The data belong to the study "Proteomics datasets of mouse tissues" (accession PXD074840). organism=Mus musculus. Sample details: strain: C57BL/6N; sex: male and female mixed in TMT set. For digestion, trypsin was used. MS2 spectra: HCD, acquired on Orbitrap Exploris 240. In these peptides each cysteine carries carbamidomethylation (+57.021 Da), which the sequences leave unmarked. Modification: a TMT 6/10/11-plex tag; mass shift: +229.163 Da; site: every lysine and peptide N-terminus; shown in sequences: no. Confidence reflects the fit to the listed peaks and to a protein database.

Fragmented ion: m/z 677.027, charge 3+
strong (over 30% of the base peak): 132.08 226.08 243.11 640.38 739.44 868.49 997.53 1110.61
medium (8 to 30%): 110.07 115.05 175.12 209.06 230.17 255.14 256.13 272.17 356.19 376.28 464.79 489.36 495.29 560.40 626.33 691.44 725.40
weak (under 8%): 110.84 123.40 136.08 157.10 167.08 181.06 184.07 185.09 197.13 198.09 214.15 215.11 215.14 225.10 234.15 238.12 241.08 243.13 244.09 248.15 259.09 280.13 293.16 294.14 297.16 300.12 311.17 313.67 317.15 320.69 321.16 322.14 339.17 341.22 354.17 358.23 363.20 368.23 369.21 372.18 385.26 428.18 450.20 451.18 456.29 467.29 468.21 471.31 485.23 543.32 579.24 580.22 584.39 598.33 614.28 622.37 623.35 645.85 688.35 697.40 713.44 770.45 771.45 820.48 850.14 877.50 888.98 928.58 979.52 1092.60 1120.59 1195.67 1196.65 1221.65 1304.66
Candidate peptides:
  AGHMVPSDQGEMALK (0.99)
Molecular formula: C81[13C]8H147N21[15N]2O26S2
Calculated monoisotopic mass: 2028.0538 Da
Share of listed intensity explained: 19%
Bonds covered: 11 of 14
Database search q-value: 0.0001
Protein match: Retinoid-inducible serine carboxypeptidase (Scpep1, Q920A5)
Species: Mus musculus
Peaks accounted for: {"626.33": "b4", "495.29": "b3", "230.17": "intact tag", "376.28": "y1", "725.40": "b5", "560.40": "y3", "110.07": "imm. H", "489.36": "y2", "691.44": "y4", "877.50": "y6", "697.40": "a5", "248.15": "b3^2+", "358.23": "b2", "598.33": "a4", "313.67": "b4^2+", "1120.59": "y8", "467.29": "a3", "820.48": "y5", "363.20": "b5^2+", "1304.66": "y10"}